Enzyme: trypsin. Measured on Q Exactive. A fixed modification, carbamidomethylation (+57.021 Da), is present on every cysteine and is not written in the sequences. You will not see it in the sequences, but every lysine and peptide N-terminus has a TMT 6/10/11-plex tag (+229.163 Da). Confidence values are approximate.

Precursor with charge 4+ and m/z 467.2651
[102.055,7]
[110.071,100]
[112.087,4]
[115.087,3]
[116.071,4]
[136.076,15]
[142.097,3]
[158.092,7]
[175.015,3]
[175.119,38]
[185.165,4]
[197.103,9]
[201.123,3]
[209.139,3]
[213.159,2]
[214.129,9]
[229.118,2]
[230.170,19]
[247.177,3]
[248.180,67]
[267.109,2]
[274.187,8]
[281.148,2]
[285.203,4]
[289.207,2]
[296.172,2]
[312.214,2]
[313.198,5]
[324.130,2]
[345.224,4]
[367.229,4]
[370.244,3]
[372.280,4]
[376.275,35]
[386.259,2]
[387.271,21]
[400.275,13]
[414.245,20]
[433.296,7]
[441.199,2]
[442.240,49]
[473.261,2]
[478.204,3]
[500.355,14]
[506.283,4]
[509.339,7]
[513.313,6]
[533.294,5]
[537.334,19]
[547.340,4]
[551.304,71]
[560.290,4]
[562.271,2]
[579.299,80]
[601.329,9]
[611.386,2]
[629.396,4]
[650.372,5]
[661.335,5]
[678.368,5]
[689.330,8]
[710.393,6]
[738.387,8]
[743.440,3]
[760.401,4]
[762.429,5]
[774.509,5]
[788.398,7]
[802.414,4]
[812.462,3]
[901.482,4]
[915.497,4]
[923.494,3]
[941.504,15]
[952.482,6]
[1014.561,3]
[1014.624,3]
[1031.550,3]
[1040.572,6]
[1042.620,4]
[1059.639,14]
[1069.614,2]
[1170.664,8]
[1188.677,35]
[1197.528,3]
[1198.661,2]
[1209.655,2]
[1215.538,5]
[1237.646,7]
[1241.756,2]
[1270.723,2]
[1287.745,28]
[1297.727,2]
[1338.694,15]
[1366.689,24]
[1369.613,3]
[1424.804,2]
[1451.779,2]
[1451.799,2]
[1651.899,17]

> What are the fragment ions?
- 102.055: immonium E
- 110.071: immonium H
- 112.087: immonium R-NH3
- 158.092: y1-NH3
- 175.119: y1
- 230.170: cleaved tag
- 274.187: y2
- 370.244: y3-NH3
- 387.271: y3
- 500.355: y4
- 611.386: y5-H2O
- 629.396: y5
- 743.440: y6
- 812.462: y7-H2O
- 941.504: y8-H2O
- 1040.572: y9-H2O
- 1209.655: a9
- 1237.646: b9
- 1338.694: a10
- 1366.689: b10

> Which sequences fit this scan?
GRVEHVESNEILVR, 98%

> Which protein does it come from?
DNA-directed RNA polymerase subunit beta (rpoB, Q932F8), residues 679 to 692.